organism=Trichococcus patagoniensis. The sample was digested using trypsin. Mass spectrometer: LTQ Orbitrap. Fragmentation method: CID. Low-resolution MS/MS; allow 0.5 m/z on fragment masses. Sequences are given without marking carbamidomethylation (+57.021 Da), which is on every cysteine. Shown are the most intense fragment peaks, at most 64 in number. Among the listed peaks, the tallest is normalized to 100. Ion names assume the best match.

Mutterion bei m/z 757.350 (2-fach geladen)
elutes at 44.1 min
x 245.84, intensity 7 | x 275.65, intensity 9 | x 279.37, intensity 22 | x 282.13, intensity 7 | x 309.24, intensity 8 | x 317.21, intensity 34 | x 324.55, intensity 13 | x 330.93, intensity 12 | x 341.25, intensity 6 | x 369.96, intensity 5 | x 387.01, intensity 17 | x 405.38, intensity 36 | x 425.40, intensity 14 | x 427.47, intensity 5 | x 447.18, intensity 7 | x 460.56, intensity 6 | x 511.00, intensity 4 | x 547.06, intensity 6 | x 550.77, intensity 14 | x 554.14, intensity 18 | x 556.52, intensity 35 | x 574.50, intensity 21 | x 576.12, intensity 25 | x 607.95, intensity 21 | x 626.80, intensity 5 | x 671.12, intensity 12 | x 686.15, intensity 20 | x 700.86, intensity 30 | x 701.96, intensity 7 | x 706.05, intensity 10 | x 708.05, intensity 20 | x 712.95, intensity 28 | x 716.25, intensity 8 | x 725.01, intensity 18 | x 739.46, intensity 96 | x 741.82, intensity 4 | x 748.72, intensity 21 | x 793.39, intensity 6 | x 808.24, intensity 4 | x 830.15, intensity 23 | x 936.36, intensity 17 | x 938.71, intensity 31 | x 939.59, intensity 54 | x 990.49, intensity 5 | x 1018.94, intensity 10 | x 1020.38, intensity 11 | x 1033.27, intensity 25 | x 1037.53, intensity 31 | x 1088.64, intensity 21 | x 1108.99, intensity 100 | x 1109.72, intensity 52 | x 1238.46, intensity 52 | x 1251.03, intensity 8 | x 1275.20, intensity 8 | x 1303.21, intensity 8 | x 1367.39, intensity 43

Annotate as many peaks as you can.
939.59 [y8], 1109.72 [y10 +GI], 1238.46 [y11 +E], 405.38 [b3 +M(+15.99)QE], 793.39 [b7], 1037.53 [b9 +LM], 387.01 [b3-H2O], 1020.38 [b9-NH3], 748.72 [prec-H2O²⁺]

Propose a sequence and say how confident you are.
#1 M(+15.99)QEGIMSLMQMAK 0.99

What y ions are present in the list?
y8, y10 and y11.

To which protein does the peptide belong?
Acetyl-coenzyme A carboxylase carboxyl transferase subunit beta (accD, A0A2T5IKG7), residues 171 to 183.